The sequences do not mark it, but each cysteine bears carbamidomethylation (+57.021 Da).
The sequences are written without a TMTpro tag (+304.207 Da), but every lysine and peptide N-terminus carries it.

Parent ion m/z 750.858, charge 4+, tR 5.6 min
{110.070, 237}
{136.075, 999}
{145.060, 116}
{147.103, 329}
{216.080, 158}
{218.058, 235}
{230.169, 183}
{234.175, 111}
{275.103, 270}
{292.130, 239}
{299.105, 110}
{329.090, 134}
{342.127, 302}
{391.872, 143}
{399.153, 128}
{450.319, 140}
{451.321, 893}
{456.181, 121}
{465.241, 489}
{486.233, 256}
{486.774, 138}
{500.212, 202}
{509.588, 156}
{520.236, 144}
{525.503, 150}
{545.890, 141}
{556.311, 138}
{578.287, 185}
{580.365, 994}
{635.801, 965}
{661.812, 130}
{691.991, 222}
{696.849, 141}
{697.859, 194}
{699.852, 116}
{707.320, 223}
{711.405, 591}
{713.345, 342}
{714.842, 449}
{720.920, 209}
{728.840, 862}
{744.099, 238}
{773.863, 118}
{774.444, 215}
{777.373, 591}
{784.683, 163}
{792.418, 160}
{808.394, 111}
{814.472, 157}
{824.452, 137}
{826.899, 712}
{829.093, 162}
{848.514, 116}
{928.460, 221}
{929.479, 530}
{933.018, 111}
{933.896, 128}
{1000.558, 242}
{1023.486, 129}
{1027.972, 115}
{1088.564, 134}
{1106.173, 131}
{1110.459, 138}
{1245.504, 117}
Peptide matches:
  TQSGNHPEDWPVYQEGCMEK, 99%
PTMs: only the fixed ones; Formula: C117[13C]14H196N30[15N]4O42S2; Calculated mass: 2999.4039 Da; Share of listed intensity explained: 55%; Backbone bonds with an ion: 11 of 19; Protein match: CD82 antigen (CD82, P27701); Stretches of unproven order: T1-N5, P7-E8, Y13-E15, G16-C17
Marked peaks:
451.321 y1
580.365 y2
711.405 y3
928.460 y5
792.418 b5
929.479 b6
465.241 b6++
578.287 b8++
635.801 b9++
728.840 b10++
777.373 b11++
826.899 b12++
1027.972 b15-H2O++
145.060 int SG
218.058 int GC
292.130 int YQ
342.127 int PED
110.070 imm(H)
136.075 imm(Y)

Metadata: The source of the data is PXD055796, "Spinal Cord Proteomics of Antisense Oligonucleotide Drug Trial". Taxonomy: Homo sapiens. Sample details: run type: fraction series; material: spinal cord tissue; extract: high-pH reversed-phase peptide fraction; fraction: 55. Proteins were proteolysed with trypsin. Acquisition details: instrument Orbitrap Astral, fragmentation HCD.